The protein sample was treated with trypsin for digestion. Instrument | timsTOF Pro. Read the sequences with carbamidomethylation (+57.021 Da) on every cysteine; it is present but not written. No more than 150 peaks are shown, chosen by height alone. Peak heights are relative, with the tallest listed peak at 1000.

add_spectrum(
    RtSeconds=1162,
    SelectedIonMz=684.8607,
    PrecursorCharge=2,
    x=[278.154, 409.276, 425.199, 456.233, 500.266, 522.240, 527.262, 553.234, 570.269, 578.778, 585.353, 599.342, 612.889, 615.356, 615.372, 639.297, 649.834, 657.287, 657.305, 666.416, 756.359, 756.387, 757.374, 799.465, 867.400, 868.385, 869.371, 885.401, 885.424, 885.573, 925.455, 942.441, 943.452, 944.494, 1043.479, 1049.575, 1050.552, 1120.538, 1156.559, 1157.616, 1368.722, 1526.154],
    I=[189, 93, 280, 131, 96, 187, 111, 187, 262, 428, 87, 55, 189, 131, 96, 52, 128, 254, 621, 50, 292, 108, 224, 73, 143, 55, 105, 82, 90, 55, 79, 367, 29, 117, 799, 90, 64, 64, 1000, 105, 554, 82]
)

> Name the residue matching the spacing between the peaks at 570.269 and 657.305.
The two peaks differ by 87.036; this matches serine (S), residue mass 87.032.

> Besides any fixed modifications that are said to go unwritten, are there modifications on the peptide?
The answer is no.

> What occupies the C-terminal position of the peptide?
Arginine, written R.

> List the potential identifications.
1. VILTGEVSGGHGSR, 0.99

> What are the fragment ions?
456.233 is y4, 570.269 is y6, 657.305 is y7, 756.387 is y8, 885.424 is y9, 942.441 is y10, 1043.479 is y11, 522.240 is y11²⁺, 1156.559 is y12, 578.778 is y12²⁺, 799.465 is b8, 1050.552 is b11, 639.297 is y7-H2O, 867.400 is y9-H2O, 868.385 is y9-NH3, 409.276 is b4-H2O, 1368.722 is prec, 943.452 is y10 13C